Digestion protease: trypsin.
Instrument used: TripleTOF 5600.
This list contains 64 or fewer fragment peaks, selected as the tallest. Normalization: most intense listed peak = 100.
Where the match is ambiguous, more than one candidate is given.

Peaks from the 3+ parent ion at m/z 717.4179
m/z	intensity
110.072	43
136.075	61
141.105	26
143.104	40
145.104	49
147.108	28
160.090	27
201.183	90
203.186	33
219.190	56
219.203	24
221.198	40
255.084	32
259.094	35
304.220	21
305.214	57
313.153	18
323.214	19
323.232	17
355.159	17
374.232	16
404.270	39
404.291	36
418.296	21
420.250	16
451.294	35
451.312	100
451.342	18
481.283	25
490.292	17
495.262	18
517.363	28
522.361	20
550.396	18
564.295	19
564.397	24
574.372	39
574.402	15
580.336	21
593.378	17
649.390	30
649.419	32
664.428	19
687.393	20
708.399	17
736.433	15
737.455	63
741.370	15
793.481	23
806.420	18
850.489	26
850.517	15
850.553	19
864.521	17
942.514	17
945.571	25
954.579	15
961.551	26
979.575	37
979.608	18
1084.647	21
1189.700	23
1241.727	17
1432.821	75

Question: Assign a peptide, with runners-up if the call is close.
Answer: [iTRAQ8plex]-VIGYIEPLPAGSPTK[iTRAQ8plex]
Posterior probability: 0.98

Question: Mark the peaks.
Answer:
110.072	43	unassigned
136.075	61	Y immonium
141.105	26	unassigned
143.104	40	unassigned
145.104	49	unassigned
147.108	28	unassigned
160.090	27	unassigned
201.183	90	unassigned
203.186	33	unassigned
219.190	56	unassigned
219.203	24	unassigned
221.198	40	unassigned
255.084	32	unassigned
259.094	35	unassigned
304.220	21	unassigned
305.214	57	unassigned
313.153	18	unassigned
323.214	19	unassigned
323.232	17	unassigned
355.159	17	unassigned
374.232	16	unassigned
404.270	39	unassigned
404.291	36	unassigned
418.296	21	unassigned
420.250	16	unassigned
451.294	35	unassigned
451.312	100	y1
451.342	18	unassigned
481.283	25	y7++
490.292	17	unassigned
495.262	18	unassigned
517.363	28	b2
522.361	20	unassigned
550.396	18	unassigned
564.295	19	unassigned
564.397	24	unassigned
574.372	39	unassigned
574.402	15	unassigned
580.336	21	unassigned
593.378	17	unassigned
649.390	30	unassigned
649.419	32	y3
664.428	19	unassigned
687.393	20	unassigned
708.399	17	unassigned
736.433	15	unassigned
737.455	63	b4
741.370	15	unassigned
793.481	23	y5
806.420	18	unassigned
850.489	26	unassigned
850.517	15	b5
850.553	19	unassigned
864.521	17	y6
942.514	17	unassigned
945.571	25	unassigned
954.579	15	unassigned
961.551	26	y7
979.575	37	b6
979.608	18	unassigned
1084.647	21	unassigned
1189.700	23	b8
1241.727	17	unassigned
1432.821	75	unassigned